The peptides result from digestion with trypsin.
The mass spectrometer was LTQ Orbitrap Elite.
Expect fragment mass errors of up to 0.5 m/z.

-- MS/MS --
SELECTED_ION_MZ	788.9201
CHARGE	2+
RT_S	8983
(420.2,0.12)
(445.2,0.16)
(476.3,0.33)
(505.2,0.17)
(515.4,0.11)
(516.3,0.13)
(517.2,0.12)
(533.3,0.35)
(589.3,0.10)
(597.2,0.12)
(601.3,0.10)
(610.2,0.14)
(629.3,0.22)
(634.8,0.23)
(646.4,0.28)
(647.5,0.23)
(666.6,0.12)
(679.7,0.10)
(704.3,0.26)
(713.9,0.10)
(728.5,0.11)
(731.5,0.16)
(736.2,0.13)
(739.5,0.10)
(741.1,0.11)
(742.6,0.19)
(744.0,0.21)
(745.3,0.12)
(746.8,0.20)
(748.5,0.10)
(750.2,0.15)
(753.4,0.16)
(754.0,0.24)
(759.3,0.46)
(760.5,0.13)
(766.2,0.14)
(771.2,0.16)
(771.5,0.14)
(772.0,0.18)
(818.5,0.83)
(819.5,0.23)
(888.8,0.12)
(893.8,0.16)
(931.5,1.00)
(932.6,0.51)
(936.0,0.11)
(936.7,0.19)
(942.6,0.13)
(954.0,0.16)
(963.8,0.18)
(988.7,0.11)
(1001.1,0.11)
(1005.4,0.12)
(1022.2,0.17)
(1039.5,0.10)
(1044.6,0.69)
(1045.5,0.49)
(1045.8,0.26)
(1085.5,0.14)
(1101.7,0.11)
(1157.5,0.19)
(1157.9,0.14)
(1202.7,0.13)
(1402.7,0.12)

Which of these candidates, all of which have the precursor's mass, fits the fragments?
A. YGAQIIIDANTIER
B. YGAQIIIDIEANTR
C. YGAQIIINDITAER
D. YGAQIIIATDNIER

The answer is YGAQIIINDITAER, option C.

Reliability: 99%
Annotated peaks: {"476.3": "y4", "589.3": "y5", "704.3": "y6", "818.5": "y7", "931.5": "y8", "1044.6": "y9", "420.2": "b4", "533.3": "b5", "646.4": "b6", "759.3": "b7", "988.7": "b9", "1101.7": "b10", "1202.7": "b11", "1402.7": "b13", "516.3": "b5-NH3", "629.3": "b6-NH3", "505.2": "a5", "731.5": "a7", "760.5": "b7 isotope", "819.5": "y7 isotope", "932.6": "y8 isotope", "1045.5": "y9 isotope"}